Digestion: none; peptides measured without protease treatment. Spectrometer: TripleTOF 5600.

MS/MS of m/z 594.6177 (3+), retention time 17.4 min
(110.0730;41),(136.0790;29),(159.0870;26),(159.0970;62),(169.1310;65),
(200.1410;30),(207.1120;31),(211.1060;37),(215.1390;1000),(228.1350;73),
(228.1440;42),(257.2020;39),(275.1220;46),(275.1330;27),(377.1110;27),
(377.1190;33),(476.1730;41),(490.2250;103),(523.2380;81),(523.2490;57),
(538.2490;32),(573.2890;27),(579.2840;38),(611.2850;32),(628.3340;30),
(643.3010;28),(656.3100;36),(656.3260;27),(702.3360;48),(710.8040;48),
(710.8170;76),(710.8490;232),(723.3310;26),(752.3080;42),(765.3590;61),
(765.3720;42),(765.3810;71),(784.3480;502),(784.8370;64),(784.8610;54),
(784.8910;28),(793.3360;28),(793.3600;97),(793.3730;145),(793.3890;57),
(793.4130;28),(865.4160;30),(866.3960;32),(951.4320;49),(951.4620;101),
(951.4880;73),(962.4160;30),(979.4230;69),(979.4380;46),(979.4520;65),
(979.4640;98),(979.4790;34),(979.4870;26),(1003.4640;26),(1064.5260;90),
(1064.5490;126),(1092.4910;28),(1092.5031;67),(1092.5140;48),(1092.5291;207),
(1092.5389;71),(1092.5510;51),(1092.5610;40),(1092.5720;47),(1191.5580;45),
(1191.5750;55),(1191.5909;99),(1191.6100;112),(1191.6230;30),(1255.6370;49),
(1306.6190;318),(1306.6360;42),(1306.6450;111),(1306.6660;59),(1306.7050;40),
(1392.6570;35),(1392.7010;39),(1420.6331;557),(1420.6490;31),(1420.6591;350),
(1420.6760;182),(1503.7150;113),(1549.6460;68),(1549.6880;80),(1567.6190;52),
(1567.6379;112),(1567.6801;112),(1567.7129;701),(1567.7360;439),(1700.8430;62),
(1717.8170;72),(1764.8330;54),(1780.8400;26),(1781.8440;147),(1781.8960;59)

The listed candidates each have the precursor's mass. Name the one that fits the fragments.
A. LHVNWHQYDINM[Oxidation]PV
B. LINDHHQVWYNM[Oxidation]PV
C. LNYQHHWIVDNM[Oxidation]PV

C, peptide LNYQHHWIVDNM[Oxidation]PV.

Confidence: 0.99
Assignments: immonium H = 110.0730, a2 = 200.1410, b2-NH3 = 211.1060, y2 = 215.1390, b2 = 228.1350, int(DNM[Oxidation]) = 377.1110, b7++ = 490.2250, prec-CH4SO+++ = 573.2890, b5 = 656.3100, b11-NH3++ = 702.3360, b11++ = 710.8490, a6 = 765.3810, b12++ = 784.3480, b6 = 793.3730, a7 = 951.4620, b7-NH3 = 962.4160, b7 = 979.4520, a8 = 1064.5490, b8 = 1092.5389, b9 = 1191.6100, b10 = 1306.6360, b11 = 1420.6760, b12-CH4SO = 1503.7150, b12-H2O = 1549.6880, b12 = 1567.7129, prec = 1781.8440